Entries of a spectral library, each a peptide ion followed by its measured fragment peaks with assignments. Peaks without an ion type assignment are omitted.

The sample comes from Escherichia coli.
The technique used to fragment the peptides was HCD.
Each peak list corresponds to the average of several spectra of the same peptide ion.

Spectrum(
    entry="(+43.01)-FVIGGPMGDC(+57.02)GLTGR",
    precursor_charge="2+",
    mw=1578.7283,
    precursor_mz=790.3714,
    mz_array=[1290.589, 1177.507, 1120.484, 1063.464, 966.403, 835.372, 663.324, 532.236, 460.256, 403.234, 333.189, 290.150, 232.141, 229.101, 228.135, 201.106, 191.082, 175.119, 163.087, 155.082, 120.081],
    intensity_array=[151, 879, 283, 370, 114, 380, 309, 215, 75, 79, 119, 815, 72, 95, 90, 102, 999, 200, 320, 81, 403],
    annotation=["y13", "y12", "y11", "y10", "y9", "y8", "y6", "y10++", "b4", "b3", "y3", "b2", "y2", "internal PM", "internal IGG", "internal PM-CO", "b1", "y1", "a1", "internal GP", "imm. F"]
)
Reliability: 99%

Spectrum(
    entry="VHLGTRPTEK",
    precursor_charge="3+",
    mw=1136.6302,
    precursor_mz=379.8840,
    mz_array=[901.508, 788.425, 771.404, 770.411, 731.403, 519.788, 474.257, 451.259, 442.253, 428.262, 394.716, 350.219, 346.861, 315.177, 258.145, 251.150, 237.135, 223.155, 209.140, 171.113, 147.113, 143.118, 130.086, 129.102, 110.072, 102.055, 86.097, 84.081, 84.045],
    intensity_array=[73, 286, 36, 36, 38, 240, 67, 570, 85, 51, 257, 85, 999, 37, 43, 240, 643, 229, 222, 57, 364, 43, 368, 485, 828, 89, 465, 711, 80],
    annotation=["y8", "y7", "y7-NH3", "y7-H2O", "y6", "y9++", "y4", "y8++", "y8-H2O++", "internal LGTR", "y7++", "b3", "y9+++", "internal GTR", "y2-H2O", "internal HL", "b2", "internal HL-CO", "a2", "internal LG", "y1", "internal LG-CO", "y1-NH3", "y1-H2O", "imm. H", "imm. E", "imm. L/I", "imm. K-NH3", "imm. E-H2O"]
)
Reliability: 99%

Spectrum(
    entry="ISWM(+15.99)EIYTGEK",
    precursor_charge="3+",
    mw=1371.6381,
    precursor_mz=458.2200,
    mz_array=[839.414, 710.372, 598.284, 597.289, 434.225, 387.202, 369.191, 333.178, 201.124, 173.128, 159.091, 147.113],
    intensity_array=[629, 276, 90, 337, 235, 178, 349, 121, 329, 364, 999, 194],
    annotation=["y7", "y6", "y5 M+1", "y5", "y4", "b3", "b3-H2O", "y3", "b2", "a2", "imm. W", "y1"]
)
Reliability: 95%

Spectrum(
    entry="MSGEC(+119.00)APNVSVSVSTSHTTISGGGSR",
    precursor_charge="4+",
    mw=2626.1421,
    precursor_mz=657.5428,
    mz_array=[1433.694, 1247.600, 1160.567, 1077.378, 1059.517, 972.485, 965.489, 909.287, 859.933, 835.427, 810.403, 801.397, 766.886, 757.881, 734.380, 717.352, 708.346, 698.194, 673.838, 633.334, 624.303, 581.281, 580.783, 530.260, 520.247, 486.745, 477.742, 433.215, 311.170, 274.139, 256.129, 219.080, 212.103, 191.085],
    intensity_array=[100, 261, 118, 79, 240, 264, 176, 175, 84, 472, 557, 132, 340, 83, 284, 999, 218, 176, 244, 168, 570, 105, 96, 111, 342, 125, 75, 154, 111, 92, 105, 140, 180, 165],
    annotation=["y15", "y13", "y12", "b10-H2O", "y11", "y10", "y20++", "b8", "y18++", "y9", "y17++", "y17-H2O++", "y16++", "y16-H2O++", "y8", "y15++", "y15-H2O++", "b6", "y14++", "y7", "y13++", "y12++ M+1", "y12++", "y11++", "y6", "y10++", "y10-H2O++", "y5", "internal PNV", "internal SVS", "internal SVS-H2O", "b2", "internal PN", "a2"]
)
Reliability: 99%

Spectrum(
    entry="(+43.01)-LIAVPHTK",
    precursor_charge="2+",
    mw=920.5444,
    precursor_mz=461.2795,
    mz_array=[765.460, 747.448, 652.377, 635.354, 634.366, 581.340, 563.331, 482.272, 464.261, 405.225, 385.219, 383.233, 367.209, 341.218, 336.167, 270.181, 248.161, 242.186, 239.114, 235.119, 230.150, 207.124, 185.128, 171.113, 157.134, 157.097, 147.113, 143.118, 130.086, 129.102, 110.072],
    intensity_array=[171, 24, 548, 21, 61, 128, 31, 999, 228, 43, 145, 20, 65, 152, 83, 313, 97, 32, 49, 485, 17, 45, 68, 31, 46, 501, 71, 59, 40, 612, 72],
    annotation=["y7", "y7-H2O", "y6", "y6-NH3", "y6-H2O", "y5", "y5-H2O", "y4", "y4-H2O", "internal AVPH", "y3", "y7++", "y3-H2O", "b3", "internal PHT", "b2", "y2", "a2", "internal HT", "internal PH", "y2-H2O", "internal PH-CO", "internal IA", "internal AV", "internal IA-CO", "b1", "y1", "internal AV-CO", "y1-NH3", "a1", "imm. H"]
)
Reliability: 99%

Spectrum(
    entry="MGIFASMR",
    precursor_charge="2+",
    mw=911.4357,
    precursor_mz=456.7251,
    mz_array=[781.401, 764.377, 724.379, 611.296, 594.270, 593.287, 464.227, 448.207, 393.190, 376.163, 318.181, 302.152, 289.131, 274.158, 261.159, 233.165, 219.111, 219.079, 191.118, 191.084, 189.069, 175.119, 171.112, 161.074, 158.092, 143.118, 120.081, 104.053],
    intensity_array=[628, 19, 140, 999, 46, 19, 405, 26, 127, 37, 27, 130, 34, 36, 24, 66, 19, 16, 25, 13, 345, 151, 35, 56, 28, 56, 160, 406],
    annotation=["y7", "y7-NH3", "y6", "y5", "y5-NH3", "y5-H2O", "y4", "precursor-NH3++", "y3", "y3-NH3", "internal GIF", "b3", "y2-NH3", "a3", "internal IF", "internal IF-CO", "internal FA", "internal SM", "internal FA-CO", "internal SM-CO", "b2", "y1", "internal GI", "a2", "y1-NH3", "internal GI-CO", "imm. F", "imm. M"]
)
Reliability: 99%